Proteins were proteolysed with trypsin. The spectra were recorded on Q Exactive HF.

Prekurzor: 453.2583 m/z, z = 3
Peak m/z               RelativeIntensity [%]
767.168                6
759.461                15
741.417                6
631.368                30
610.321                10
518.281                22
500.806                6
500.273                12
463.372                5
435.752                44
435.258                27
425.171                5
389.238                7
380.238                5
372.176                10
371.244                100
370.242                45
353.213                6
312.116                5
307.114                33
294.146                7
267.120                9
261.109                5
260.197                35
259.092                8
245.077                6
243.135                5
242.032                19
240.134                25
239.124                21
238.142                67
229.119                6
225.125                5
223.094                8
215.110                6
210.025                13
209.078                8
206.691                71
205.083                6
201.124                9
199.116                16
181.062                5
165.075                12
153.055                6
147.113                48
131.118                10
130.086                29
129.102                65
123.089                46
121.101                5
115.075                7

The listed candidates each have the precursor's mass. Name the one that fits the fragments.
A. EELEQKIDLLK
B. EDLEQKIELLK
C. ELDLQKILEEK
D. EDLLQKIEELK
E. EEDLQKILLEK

Best fit: D
Matched b and y ion counts: 4 for A, 5 for B, 7 for C, 9 for D and 4 for E.

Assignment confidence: very high
Identified fragments:
mz,ion
129.102,y_1-18
130.086,y_1-17
147.113,y_1
245.077,b_2
260.197,y_2
370.242,int LQK
372.176,int IEE
380.238,y_6(2+)
389.238,y_3
435.258,y_7-18(2+)
435.752,y_7-17(2+)
500.273,y_4-18
500.806,y_8(2+)
518.281,y_4
631.368,y_5
759.461,y_6